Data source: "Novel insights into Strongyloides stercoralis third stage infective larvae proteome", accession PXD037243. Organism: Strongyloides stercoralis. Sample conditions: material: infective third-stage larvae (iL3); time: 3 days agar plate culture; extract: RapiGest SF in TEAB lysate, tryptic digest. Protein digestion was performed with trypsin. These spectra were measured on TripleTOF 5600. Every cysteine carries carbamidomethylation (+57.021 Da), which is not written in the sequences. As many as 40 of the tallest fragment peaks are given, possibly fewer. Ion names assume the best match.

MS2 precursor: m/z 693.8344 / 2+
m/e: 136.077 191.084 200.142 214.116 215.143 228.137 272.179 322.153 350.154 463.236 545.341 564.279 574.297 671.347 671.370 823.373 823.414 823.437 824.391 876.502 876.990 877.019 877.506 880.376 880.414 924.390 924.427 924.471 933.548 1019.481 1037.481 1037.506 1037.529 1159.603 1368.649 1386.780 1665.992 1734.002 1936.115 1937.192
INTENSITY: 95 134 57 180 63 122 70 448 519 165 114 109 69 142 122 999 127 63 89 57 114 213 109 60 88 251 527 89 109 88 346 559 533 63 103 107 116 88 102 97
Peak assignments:
y6	823.373
y7 +T	924.427
y8 +L	1037.506
b2 +YW	350.154
b3 +L	463.236
b4 +T	564.279
y8-H2O	1019.481
a2	322.153
immonium Y	136.077
Best hit: YWLTPSYWDR, fairly high
PTMs: none
Chemical formula: C68H87N15O17
Calculated mass: 1385.6404 Da
Cleavages seen: 3 of 9
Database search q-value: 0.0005
Source protein: Uncharacterized protein (A0A0K0E9Z5)
Measured neutral mass: 1385.654 Da